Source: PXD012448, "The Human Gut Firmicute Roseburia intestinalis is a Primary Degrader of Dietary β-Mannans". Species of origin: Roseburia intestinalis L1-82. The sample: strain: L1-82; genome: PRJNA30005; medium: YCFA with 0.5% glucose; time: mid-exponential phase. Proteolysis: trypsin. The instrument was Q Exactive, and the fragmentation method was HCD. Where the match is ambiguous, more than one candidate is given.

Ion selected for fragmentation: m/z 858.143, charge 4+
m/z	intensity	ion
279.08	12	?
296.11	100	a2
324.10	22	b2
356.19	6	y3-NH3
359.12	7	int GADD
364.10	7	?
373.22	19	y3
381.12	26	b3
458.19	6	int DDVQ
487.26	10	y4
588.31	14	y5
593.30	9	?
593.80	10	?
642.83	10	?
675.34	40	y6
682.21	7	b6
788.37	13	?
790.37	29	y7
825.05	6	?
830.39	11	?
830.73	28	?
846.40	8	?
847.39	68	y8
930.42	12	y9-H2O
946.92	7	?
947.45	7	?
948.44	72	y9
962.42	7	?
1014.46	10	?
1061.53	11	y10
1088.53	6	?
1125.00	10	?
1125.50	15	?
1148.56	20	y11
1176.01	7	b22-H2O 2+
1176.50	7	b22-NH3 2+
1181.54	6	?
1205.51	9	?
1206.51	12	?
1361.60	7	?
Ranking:
* C(cam)YGADDVQEGVAIMHHENVGVSITGN(deam)STNPTR (probable)
Modifications: carbamidomethylation on C1 and deamidation on N26; Theoretical neutral mass: 3428.5361 Da; Bonds covered: 12 of 31; From protein: GGGtGRT protein (RIL182_01792, C7GFG3); Protein positions: 202-233; Organism: Roseburia intestinalis